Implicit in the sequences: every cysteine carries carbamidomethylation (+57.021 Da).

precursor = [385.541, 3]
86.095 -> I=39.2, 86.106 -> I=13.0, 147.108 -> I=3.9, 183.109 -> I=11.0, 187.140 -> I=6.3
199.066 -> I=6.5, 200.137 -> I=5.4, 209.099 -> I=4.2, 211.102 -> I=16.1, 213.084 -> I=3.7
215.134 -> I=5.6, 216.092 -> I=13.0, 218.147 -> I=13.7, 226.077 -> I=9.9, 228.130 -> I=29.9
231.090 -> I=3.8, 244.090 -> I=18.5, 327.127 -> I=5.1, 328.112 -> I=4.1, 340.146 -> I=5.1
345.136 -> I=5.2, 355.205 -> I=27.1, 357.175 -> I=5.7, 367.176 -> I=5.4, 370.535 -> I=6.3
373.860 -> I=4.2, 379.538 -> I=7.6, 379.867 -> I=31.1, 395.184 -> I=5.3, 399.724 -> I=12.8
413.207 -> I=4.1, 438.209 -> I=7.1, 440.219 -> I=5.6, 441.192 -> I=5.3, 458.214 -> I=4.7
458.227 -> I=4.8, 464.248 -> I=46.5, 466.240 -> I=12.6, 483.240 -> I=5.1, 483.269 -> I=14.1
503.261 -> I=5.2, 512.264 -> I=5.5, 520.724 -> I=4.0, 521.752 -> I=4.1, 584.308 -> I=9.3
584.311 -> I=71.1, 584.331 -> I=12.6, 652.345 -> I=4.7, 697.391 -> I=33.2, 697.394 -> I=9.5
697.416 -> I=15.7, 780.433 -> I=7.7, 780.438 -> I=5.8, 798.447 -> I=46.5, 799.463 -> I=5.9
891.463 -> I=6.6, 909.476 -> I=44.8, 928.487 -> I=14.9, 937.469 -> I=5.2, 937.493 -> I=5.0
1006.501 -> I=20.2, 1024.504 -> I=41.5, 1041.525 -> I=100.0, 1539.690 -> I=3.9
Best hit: LNETLTQHAK, high, 99%
Molecular formula: C49H83N15O17
Calculated mass: 1153.6091 Da
Identified fragments:
  1041.525 y(9)
  584.311 y(5)
  464.248 y(8)²⁺
  798.447 y(7)
  909.476 y(8)-H2O
  1024.504 y(9)-NH3
  86.095 immonium L/I
  379.867 prec-NH3³⁺
  228.130 b(2)
  355.205 y(3)
  244.090 int. NE
  211.102 b(2)-NH3
  483.269 y(4)
  218.147 y(2)
  399.724 y(7)²⁺
  466.240 y(4)-NH3
  697.394 y(6)
  379.538 prec-H2O³⁺
  438.209 int. TQHA
  780.438 y(7)-H2O
  357.175 b(3)
  440.219 b(4)-H2O
  512.264 y(9)-H2O²⁺
  200.137 a(2)
  441.192 b(4)-NH3
  345.136 int. NET
  937.469 b(8)
  327.127 int. NET-H2O
  340.146 b(3)-NH3
  458.227 b(4)

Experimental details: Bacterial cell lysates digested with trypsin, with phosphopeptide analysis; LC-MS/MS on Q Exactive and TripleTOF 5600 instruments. The proteins underwent trypsin digestion.